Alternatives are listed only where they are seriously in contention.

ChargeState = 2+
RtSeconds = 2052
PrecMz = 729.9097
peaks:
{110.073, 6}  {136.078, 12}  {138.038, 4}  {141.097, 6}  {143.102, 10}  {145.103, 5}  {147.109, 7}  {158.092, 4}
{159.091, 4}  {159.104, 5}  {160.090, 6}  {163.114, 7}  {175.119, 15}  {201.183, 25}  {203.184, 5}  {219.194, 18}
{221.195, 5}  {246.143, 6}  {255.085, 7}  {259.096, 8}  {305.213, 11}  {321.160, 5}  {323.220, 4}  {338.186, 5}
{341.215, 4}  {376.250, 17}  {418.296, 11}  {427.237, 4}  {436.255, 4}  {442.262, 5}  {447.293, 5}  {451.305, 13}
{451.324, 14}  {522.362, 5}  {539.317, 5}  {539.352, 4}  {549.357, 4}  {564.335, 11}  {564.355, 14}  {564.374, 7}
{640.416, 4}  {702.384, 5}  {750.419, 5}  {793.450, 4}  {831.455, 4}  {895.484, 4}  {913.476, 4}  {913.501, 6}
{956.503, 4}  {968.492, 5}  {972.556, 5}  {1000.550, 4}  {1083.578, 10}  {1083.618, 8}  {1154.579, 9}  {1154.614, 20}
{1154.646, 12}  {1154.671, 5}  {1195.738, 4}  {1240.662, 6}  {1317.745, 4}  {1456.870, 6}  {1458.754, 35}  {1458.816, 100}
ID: [iTRAQ8plex]-AAVSFDILYR (highly likely)
Formula: C61[13C]7H107N16[15N]O18
Precursor mass error: -9.4 ppm
Share of listed intensity explained: 18%
Precursor neutral mass: 1457.805 Da
Assignments:
| m/z | ion |
|---|---|
| 136.078 | imm(Y) |
| 158.092 | y1-NH3 |
| 175.119 | y1 |
| 305.213 | tag ion |
| 321.160 | y2-NH3 |
| 338.186 | y2 |
| 376.250 | b1 |
| 447.293 | b2 |
| 564.355 | y4 |
| 895.484 | b6 |
| 913.476 | y7 |
| 1083.578 | y9 |

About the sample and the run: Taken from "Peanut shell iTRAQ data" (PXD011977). This one is from Arachis hypogaea. Sample details: run type: fraction series; material: shell; extract: high-pH reversed-phase peptide fraction; itraq channels: mixed treatment conditions. The protease used was trypsin. Instrument used: TripleTOF 5600.